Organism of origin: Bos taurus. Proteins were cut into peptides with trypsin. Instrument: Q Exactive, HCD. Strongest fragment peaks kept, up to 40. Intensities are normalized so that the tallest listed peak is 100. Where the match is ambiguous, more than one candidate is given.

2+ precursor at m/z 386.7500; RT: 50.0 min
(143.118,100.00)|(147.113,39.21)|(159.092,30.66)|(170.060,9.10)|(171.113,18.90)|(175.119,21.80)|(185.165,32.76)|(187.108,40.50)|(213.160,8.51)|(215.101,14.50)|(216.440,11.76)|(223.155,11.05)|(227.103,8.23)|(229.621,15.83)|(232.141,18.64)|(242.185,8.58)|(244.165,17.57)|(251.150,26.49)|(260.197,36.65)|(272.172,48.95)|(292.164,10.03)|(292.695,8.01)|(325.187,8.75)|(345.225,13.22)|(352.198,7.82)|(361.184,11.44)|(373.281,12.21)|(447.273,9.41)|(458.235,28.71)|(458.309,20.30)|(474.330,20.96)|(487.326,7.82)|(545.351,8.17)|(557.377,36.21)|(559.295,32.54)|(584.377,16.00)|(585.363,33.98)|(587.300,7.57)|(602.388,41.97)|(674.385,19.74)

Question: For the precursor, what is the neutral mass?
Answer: 771.485 Da, where the mass equals 2 times (m/z − 1.00728).

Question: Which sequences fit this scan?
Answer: GLQTILK
Estimated probability: 0.99

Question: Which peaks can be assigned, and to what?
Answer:
m/z 147.113: y1
m/z 260.197: y2
m/z 373.281: y3
m/z 474.330: y4
m/z 602.388: y5
m/z 171.113: b2
m/z 242.185: y2-18
m/z 584.377: y5-18
m/z 585.363: y5-17
m/z 292.695: y5-18^2
m/z 143.118: a2

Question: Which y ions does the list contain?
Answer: y1, y2, y3, y4 and y5.

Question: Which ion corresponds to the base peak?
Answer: The annotation at m/z 143.118 is a2, which stands for the first 2 residues (GL), charge 1+, minus CO.